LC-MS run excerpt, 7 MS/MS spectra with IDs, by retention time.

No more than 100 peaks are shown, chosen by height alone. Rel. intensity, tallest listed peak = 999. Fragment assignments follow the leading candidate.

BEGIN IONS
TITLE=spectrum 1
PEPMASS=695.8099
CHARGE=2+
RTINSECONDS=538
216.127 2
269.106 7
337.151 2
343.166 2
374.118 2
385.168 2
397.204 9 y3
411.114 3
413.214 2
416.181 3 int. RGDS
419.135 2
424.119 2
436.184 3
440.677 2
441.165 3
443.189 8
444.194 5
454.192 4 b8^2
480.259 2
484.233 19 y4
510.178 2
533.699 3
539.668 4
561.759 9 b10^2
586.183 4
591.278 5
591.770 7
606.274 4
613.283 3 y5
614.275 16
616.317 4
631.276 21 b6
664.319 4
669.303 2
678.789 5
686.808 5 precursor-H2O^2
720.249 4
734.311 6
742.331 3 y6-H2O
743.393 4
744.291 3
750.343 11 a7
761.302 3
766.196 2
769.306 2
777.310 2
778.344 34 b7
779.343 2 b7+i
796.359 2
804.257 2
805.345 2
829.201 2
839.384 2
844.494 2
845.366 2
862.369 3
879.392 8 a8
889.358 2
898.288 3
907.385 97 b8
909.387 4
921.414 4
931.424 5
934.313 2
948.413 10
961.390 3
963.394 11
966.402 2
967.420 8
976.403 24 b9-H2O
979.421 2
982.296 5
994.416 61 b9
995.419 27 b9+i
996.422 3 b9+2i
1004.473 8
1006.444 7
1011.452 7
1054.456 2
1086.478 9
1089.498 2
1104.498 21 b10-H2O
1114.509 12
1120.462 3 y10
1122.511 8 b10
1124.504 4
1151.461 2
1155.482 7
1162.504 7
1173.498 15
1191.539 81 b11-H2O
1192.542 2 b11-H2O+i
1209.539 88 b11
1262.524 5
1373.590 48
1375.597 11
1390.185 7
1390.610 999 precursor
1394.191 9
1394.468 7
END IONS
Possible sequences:
1. NRGDSTFESKSY	90%

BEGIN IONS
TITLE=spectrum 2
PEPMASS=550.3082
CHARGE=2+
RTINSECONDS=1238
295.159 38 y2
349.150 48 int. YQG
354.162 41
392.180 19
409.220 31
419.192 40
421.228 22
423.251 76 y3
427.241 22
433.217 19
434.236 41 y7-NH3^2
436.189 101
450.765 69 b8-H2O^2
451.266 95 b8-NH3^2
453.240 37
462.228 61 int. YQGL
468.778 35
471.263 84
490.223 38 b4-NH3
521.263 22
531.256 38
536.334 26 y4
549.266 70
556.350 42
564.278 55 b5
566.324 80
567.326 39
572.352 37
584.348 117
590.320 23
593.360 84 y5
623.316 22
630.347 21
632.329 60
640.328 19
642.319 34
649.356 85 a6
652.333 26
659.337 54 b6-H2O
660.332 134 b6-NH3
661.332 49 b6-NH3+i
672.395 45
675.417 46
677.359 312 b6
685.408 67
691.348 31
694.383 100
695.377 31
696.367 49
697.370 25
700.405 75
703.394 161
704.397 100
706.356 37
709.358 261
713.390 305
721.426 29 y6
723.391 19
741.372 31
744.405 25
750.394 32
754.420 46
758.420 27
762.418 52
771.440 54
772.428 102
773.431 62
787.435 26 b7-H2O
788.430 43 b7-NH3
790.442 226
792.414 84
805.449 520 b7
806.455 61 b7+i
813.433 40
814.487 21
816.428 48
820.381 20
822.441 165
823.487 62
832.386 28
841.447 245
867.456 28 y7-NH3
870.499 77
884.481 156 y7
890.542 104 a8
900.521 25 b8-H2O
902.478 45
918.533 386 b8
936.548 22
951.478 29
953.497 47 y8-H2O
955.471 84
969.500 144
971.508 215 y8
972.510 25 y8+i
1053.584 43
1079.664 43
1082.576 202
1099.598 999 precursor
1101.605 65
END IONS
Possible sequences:
1. KSYQGLKLY	99%

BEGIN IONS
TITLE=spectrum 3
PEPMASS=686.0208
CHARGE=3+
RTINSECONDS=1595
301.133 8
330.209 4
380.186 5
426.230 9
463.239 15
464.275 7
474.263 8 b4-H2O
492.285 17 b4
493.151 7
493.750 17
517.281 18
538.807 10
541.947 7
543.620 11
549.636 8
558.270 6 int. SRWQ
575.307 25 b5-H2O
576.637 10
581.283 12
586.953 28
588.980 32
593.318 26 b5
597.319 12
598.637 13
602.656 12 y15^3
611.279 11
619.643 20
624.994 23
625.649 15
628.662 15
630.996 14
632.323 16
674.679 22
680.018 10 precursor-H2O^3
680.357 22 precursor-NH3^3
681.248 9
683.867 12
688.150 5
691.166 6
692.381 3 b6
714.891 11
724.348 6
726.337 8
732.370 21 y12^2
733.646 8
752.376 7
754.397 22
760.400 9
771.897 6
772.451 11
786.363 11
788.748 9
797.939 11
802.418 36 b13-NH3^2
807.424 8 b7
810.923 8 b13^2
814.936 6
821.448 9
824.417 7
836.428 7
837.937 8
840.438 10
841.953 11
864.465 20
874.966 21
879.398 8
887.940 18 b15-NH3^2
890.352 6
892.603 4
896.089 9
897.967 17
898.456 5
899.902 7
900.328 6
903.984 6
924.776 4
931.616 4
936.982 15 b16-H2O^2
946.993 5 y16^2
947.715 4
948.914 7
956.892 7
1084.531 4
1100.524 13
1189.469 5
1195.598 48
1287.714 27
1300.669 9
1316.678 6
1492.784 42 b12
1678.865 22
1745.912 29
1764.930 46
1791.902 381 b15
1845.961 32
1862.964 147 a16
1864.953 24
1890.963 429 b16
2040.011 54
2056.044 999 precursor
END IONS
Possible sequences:
1. YSKLTVDKSRWQQGNVF	90%

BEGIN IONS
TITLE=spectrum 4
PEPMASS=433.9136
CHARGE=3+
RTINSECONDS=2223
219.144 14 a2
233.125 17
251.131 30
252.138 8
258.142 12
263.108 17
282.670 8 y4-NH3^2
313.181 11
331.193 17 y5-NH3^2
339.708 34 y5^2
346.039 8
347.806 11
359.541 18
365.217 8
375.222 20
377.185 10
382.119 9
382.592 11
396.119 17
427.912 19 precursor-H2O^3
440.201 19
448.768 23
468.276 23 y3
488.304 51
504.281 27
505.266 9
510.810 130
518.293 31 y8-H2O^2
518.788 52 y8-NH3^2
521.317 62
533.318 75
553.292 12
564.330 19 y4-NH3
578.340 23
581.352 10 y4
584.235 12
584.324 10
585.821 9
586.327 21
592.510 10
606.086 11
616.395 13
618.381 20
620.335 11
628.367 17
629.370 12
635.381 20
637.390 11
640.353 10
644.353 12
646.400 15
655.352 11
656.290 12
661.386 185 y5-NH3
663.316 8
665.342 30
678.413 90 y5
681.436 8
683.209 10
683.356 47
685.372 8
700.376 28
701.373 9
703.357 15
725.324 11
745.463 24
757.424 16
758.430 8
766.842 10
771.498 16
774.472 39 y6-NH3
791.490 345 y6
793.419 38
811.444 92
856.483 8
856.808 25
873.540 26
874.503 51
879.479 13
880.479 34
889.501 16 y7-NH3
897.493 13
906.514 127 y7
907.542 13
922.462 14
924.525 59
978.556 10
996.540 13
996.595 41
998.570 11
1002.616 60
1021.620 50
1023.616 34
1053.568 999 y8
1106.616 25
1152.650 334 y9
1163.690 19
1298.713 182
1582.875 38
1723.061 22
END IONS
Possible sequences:
1. FVFDLPIHRR	99%

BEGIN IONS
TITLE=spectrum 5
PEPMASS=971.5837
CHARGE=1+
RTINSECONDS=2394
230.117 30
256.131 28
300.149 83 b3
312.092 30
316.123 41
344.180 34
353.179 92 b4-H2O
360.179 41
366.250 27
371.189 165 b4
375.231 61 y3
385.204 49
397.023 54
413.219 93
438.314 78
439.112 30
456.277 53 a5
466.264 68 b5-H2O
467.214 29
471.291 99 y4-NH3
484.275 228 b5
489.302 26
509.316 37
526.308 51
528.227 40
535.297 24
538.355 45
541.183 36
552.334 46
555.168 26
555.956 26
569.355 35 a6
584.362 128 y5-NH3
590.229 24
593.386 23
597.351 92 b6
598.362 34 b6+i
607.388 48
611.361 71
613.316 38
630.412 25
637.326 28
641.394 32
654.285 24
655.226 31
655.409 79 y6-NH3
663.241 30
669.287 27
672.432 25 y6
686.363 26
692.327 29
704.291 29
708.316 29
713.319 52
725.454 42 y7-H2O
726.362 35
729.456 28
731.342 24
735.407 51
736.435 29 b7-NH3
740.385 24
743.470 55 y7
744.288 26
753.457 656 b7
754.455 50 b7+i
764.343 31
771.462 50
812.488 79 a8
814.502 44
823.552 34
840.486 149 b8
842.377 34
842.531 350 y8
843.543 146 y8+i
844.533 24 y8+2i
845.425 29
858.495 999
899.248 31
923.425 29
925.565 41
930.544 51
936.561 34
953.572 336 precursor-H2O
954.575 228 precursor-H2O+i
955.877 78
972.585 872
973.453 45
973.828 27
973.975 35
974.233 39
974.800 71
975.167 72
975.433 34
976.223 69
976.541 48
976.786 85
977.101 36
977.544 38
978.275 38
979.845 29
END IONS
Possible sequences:
1. EVAALIRSL	99%

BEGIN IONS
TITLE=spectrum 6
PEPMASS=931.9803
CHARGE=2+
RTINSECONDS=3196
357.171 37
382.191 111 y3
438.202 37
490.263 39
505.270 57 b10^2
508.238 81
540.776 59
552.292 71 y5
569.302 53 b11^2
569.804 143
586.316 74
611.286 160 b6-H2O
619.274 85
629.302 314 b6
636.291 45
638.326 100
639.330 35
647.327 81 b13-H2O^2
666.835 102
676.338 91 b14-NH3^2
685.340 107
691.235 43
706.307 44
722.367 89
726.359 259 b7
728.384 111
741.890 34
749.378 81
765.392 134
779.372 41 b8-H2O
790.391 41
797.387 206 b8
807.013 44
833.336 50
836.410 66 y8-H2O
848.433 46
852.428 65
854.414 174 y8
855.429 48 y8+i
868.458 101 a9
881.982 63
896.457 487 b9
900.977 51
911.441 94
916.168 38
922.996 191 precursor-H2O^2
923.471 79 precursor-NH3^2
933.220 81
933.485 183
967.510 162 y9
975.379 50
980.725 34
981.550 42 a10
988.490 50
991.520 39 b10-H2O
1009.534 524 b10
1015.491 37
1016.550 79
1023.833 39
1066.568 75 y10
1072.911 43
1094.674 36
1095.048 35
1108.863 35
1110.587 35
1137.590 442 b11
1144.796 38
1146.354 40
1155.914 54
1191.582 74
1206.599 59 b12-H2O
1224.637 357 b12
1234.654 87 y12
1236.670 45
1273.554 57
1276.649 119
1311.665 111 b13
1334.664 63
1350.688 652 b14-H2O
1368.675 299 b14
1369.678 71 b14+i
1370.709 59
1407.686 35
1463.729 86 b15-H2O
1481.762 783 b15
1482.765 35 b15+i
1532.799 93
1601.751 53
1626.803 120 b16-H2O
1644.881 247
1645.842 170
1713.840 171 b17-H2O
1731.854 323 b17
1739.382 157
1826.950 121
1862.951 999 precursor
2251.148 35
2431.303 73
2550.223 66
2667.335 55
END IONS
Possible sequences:
1. SGVHTFPAVLQSSGLYSL	99%

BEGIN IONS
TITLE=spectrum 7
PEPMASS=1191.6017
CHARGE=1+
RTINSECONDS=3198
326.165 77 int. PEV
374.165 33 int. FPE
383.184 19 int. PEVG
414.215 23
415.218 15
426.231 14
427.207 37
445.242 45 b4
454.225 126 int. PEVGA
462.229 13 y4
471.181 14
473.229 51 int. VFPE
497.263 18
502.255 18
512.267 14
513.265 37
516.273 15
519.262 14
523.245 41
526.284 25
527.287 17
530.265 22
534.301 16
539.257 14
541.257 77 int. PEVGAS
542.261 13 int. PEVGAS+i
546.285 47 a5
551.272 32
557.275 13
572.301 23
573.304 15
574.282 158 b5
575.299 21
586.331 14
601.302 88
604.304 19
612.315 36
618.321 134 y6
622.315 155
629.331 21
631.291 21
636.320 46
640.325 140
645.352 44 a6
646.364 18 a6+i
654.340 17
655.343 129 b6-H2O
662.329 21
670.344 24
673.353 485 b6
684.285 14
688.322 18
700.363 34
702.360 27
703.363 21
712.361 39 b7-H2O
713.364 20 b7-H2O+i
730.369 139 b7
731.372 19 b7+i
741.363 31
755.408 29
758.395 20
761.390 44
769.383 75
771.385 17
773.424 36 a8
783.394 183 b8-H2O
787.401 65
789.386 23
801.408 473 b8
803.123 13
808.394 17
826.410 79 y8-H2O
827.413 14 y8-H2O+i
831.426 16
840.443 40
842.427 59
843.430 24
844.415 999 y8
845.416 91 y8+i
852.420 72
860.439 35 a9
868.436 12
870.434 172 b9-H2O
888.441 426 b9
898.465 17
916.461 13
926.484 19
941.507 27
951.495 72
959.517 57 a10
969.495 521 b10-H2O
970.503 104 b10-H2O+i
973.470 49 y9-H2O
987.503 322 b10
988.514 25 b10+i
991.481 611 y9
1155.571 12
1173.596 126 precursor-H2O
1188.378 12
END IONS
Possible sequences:
1. TVFPEVGASVW	99%

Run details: Sample: Homo sapiens. Sample details: material: pleural effusion cells; clinical group: epithelioid malignant pleural mesothelioma; extract: HLA class I peptides (W6/32 immunoprecipitation). Keep in mind that nobody digested this sample with a protease before measuring it. The data come from Bruker Daltonics timsTOF series.